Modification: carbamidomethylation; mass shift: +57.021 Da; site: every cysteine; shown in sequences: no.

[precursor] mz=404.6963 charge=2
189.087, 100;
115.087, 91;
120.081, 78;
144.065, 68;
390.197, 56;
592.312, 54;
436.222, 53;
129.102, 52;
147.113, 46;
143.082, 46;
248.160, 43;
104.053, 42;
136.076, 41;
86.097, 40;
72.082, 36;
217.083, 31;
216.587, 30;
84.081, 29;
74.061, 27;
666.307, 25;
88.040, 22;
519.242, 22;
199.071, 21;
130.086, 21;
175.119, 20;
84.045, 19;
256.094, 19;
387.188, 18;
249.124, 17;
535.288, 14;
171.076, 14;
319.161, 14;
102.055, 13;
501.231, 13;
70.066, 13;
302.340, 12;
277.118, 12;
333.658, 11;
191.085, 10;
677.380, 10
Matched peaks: E-H2O immonium (84.045) | K-NH3 immonium (84.081) | D immonium (88.040) | E immonium (102.055) | a2 (115.087) | F immonium (120.081) | y1-H2O (129.102) | y1-NH3 (130.086) | b2 (143.082) | y1 (147.113) | y3 (319.161) | y6 2+ (333.658) | y4 (390.197) | y5-H2O (501.231) | y5 (519.242) | y6 (666.307)
Best hit: AAFEAGDK 95%
Modifications: none
Molecular formula: C35H53N9O13
Calculated monoisotopic mass: 807.3763 Da
Bond coverage: 5 of 7

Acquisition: Derived from Giardia duodenalis assemblage B. Proteolytic enzyme: trypsin. Instrument used: Q Exactive HF. Fragmentation used: HCD.